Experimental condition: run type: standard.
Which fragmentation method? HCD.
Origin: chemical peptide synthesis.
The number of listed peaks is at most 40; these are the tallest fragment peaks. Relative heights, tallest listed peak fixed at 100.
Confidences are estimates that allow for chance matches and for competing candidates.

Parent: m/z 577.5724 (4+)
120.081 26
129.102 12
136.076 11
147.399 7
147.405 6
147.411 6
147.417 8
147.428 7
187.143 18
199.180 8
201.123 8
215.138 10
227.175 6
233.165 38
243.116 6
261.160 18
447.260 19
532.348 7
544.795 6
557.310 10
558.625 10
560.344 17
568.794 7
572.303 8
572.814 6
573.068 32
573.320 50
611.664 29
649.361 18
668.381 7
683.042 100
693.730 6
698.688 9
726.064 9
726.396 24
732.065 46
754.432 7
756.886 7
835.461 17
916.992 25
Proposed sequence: IFTLYYDHLGFLHKLTLGR (high)
Elemental formula: C112H167N27O26 | Intensity explained: 67% | Bonds covered: 5 of 18 | Measured neutral mass: 2306.260 Da
Peak assignments: imm F = 120.081; imm Y = 136.076; internal TL-28 = 187.143; internal TL = 215.138; a2 = 233.165; b2 = 261.160; y14^3+ = 557.310; precursor-18^4+ = 573.068; precursor-17^4+ = 573.320; y15^3+ = 611.664; y16^3+ = 649.361; y17^3+ = 683.042; y18^3+ = 732.065; y14^2+ = 835.461; y15^2+ = 916.992